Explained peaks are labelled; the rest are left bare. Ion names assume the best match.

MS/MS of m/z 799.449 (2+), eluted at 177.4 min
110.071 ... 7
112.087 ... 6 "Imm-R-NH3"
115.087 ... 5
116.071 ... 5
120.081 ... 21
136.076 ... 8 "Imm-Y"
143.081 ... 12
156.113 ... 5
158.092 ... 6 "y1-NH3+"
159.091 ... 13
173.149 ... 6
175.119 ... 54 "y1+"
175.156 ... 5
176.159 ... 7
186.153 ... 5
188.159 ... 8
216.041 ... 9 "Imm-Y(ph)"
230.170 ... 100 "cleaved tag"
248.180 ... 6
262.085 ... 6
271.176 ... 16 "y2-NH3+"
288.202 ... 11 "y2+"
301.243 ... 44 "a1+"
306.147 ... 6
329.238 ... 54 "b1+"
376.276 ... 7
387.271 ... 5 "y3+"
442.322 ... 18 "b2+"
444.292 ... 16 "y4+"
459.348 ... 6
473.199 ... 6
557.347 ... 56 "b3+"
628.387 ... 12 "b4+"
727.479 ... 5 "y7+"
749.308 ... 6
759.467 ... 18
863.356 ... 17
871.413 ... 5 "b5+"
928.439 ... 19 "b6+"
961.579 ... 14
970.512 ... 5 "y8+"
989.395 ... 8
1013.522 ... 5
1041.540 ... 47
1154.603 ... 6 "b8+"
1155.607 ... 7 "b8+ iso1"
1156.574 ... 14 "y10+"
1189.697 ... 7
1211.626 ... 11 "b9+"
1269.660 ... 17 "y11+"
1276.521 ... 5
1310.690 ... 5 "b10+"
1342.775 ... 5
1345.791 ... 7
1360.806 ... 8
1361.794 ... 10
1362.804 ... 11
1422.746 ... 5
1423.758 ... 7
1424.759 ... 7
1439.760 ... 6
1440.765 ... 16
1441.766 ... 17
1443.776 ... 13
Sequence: (tmt)-VLDAY(ph)GLLGVLR
Certainty: firm
Close rivals: nothing close
PTMs: a TMT 6/10/11-plex tag on the N-terminus and phosphorylation on Y5 | Explained intensity: 58% | Cleavages seen: 10 of 11

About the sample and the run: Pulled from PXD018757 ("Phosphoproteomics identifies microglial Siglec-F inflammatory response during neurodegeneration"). Biological source: Mus musculus. Conditions of this sample: method: TMT labelled, phosphopeptide enrichment, LC-MS/MS; extract: phosphotyrosine enrichment. Protein cleavage by trypsin. The fragmentation method was HCD.